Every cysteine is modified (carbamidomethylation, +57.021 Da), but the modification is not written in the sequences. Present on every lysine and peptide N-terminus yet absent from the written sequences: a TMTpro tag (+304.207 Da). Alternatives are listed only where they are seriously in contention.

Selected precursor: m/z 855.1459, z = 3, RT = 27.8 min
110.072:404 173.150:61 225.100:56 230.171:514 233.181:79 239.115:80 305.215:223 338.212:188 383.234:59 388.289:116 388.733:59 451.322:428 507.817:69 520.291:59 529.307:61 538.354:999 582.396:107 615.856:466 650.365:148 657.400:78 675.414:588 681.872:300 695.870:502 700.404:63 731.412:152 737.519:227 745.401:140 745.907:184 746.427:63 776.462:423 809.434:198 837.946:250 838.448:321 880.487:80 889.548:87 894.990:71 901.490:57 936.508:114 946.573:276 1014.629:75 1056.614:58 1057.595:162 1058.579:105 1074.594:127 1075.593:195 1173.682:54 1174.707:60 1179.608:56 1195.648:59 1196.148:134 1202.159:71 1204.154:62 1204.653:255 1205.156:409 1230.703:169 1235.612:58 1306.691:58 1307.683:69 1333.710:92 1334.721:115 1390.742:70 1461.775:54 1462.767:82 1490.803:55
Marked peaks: 451.32 y1, 538.35 y2, 675.41 y3, 338.21 y3++, 776.46 y4, 388.73 y4++, 889.55 y5, 946.57 y6, 737.52 b1, 1014.63 b3, 507.82 b3++, 1230.70 b5, 615.86 b5++, 1390.74 b6, 695.87 b6++, 745.40 b7++, 809.43 b8++, 837.95 b9++, 657.40 y3-H2O, 1056.61 y7-H2O, 1057.60 y7-NH3, 529.31 y7-NH3++, 225.10 int(HS), 239.12 int(TH), 110.07 imm. H, 305.22 whole tag, 745.91 b7++ M+1, 838.45 b9++ M+1
Rank 1: KYNTDCVQGLTHSK (prob. 0.99)
Modifications: only the fixed ones; Chemical formula: C93[13C]21H186N24[15N]6O33S; Calculated monoisotopic mass: 2562.4046 Da; Mass error: +4.4 ppm; Backbone bonds with an ion: 11 of 13; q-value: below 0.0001; Protein match: Sodium/potassium-transporting ATPase subunit alpha-3 (Atp1a3, Q6PIC6); Order not shown by the fragments: Y2-N3, T4-D5

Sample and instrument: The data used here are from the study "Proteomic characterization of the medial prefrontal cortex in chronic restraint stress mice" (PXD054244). The specimen is from Mus musculus. Experimental condition: material: medial prefrontal cortex. Digestion of the proteins employed trypsin. Data were collected on Orbitrap Fusion Lumos.